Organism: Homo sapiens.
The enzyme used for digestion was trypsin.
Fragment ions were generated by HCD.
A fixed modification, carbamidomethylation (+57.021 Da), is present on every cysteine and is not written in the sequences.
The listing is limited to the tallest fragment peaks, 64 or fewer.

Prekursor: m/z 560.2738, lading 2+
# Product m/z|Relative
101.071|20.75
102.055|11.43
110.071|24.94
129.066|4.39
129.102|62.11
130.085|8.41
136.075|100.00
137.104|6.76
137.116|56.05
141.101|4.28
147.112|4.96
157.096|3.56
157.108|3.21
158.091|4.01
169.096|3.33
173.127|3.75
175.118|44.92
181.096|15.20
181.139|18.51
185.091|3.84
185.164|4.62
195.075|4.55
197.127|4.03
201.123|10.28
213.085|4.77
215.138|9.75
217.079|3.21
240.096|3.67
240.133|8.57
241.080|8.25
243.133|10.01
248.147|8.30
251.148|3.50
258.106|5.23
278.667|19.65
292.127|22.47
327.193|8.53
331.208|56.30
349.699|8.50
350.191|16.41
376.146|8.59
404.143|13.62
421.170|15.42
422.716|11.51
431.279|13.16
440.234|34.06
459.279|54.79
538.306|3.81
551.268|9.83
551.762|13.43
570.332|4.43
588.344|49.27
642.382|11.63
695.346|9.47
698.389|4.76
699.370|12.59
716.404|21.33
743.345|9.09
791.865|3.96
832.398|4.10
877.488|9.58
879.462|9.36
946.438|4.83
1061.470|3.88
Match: (-17.03)-QEYQEKGVR
Probability correct: 99%
Theoretical neutral mass: 1118.5356 Da; Precursor error: -2.3 ppm; Share of listed intensity explained: 60%; Protein: Actin-related protein 2 (ACTR2, P61160); Protein positions: 376-384; Measured neutral mass: 1118.533 Da; Residues whose order the peaks leave open: Q1-E2, E5-K6, G7-V8
Identified fragments: 101.071 -> imm(Q), 102.055 -> imm(E), 129.102 -> internal-GV-CO, 136.075 -> imm(Y), 157.096 -> internal-GV, 157.108 -> y(1)-H2O, 158.091 -> y(1)-NH3, 175.118 -> y(1), 213.085 -> a(2), 240.096 -> internal-QE-H2O, 241.080 -> b(2), 258.106 -> internal-QE, 292.127 -> internal-YQ, 331.208 -> y(3), 349.699 -> y(6)-H2O^2, 350.191 -> y(6)-NH3^2, 376.146 -> a(3), 404.143 -> b(3), 421.170 -> internal-EYQ, 440.234 -> y(7)^2, 551.268 -> prec-H2O^2, 551.762 -> prec-NH3^2, 570.332 -> y(5)-H2O, 588.344 -> y(5), 698.389 -> y(6)-H2O, 699.370 -> y(6)-NH3, 716.404 -> y(6), 879.462 -> y(7)